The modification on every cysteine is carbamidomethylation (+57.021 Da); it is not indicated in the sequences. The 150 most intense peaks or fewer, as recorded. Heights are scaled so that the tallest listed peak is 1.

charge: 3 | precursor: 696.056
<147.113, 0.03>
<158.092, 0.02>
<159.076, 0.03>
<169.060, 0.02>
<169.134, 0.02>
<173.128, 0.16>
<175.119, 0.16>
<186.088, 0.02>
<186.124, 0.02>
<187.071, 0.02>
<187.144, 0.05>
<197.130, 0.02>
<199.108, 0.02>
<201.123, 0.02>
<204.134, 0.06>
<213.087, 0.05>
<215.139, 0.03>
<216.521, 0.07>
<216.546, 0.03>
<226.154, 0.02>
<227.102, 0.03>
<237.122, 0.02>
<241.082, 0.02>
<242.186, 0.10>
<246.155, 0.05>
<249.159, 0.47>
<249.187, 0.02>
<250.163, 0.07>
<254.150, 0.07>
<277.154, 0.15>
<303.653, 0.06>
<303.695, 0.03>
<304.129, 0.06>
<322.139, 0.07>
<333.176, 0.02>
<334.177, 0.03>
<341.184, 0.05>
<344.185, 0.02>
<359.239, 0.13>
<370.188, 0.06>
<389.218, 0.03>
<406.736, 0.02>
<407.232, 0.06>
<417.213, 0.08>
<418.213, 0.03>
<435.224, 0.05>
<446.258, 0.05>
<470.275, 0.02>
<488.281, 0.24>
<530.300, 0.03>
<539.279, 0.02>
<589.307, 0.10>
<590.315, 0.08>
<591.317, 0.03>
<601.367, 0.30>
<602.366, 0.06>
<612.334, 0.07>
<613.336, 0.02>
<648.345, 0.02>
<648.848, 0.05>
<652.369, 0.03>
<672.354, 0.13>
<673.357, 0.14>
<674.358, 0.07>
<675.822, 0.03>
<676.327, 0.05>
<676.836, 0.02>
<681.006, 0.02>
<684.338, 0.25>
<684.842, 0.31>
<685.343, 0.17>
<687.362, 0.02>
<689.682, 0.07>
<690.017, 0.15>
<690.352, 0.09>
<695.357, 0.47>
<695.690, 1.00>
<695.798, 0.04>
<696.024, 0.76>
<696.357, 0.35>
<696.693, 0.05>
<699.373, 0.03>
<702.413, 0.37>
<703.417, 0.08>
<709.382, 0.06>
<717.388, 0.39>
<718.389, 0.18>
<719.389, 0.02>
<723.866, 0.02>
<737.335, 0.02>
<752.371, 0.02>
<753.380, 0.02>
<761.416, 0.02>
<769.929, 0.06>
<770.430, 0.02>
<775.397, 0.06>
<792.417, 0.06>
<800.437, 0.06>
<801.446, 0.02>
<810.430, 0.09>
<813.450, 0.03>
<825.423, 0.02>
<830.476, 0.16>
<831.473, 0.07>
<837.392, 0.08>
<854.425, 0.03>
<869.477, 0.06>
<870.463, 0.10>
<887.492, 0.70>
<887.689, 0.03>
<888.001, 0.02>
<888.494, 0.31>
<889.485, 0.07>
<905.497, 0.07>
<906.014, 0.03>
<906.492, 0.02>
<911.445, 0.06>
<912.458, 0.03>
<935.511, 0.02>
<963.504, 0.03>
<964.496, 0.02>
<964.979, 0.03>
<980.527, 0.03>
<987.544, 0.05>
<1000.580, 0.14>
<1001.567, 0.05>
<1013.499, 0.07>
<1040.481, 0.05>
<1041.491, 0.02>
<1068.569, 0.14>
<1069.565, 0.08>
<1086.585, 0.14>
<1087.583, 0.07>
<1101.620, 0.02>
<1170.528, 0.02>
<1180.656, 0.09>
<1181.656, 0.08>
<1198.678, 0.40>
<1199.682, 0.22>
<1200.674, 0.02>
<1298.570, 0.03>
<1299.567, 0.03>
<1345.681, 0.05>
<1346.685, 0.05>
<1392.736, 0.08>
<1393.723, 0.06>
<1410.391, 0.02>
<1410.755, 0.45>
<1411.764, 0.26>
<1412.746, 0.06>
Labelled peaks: 158.092 -> y1-NH3 | 159.076 -> int(GT) | 175.119 -> y1 | 186.088 -> int(GQ) | 187.144 -> int(TI-CO) | 197.130 -> int(TI-H2O) | 199.108 -> int(PT) | 213.087 -> int(PD) | 215.139 -> int(TI) | 226.154 -> int(KP) | 242.186 -> int(IK) | 246.155 -> y2 | 249.159 -> a2 | 250.163 -> a2 isotope | 277.154 -> b2 | 304.129 -> int(YGT-H2O) | 322.139 -> int(YGT) | 334.177 -> b3 | 341.184 -> int(KPD) | 359.239 -> y3 | 406.736 -> y7-H2O++ | 417.213 -> b4-H2O | 418.213 -> b4-H2O isotope | 435.224 -> b4 | 470.275 -> y4-H2O | 488.281 -> y4 | 530.300 -> b5-H2O | 601.367 -> y5 | 602.366 -> y5 isotope | 648.345 -> y12-H2O++ | 648.848 -> y12-NH3++ | 702.413 -> y6 | 703.417 -> y6 isotope | 761.416 -> y14-NH3++ | 769.929 -> y14++ | 770.430 -> y14++ isotope | 813.450 -> y7-NH3 | 830.476 -> y7 | 831.473 -> y7 isotope | 869.477 -> y8-H2O | 870.463 -> b8-H2O | 887.492 -> y8 | 888.494 -> y8 isotope | 905.497 -> y17++ | 1000.580 -> y9 | 1068.569 -> b10-H2O | 1069.565 -> b10-H2O isotope | 1086.585 -> b10 | 1087.583 -> b10 isotope | 1101.620 -> y10 | 1180.656 -> y11-H2O | 1181.656 -> y11-H2O isotope | 1198.678 -> y11 | 1199.682 -> y11 isotope | 1392.736 -> y13-H2O | 1393.723 -> y13-NH3 | 1410.755 -> y13 | 1411.764 -> y13 isotope
Call: IYGTIKPDPTLGQTIEIAR (very strong)
Molecular formula: C94H156N24O29 | Monoisotopic mass: 2085.1470 Da | Intensity explained: 47% | Cleavages seen: 16 of 18 | Protein: Aldehyde-alcohol dehydrogenase (adhE, A0AAX1K2M4) | Location: 523-541 | Observed mass: 2085.146 Da | Residues the ladder does not order: I1-Y2, P7-D8

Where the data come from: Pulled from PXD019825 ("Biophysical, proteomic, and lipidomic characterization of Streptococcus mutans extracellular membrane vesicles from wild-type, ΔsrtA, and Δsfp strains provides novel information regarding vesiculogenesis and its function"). The sample is from Streptococcus mutans serotype C. Sample details: material: cytoplasmic membrane; medium: Terleckyj defined medium; genotype: wild type. Digestion was done with trypsin. Acquired on Q Exactive HF.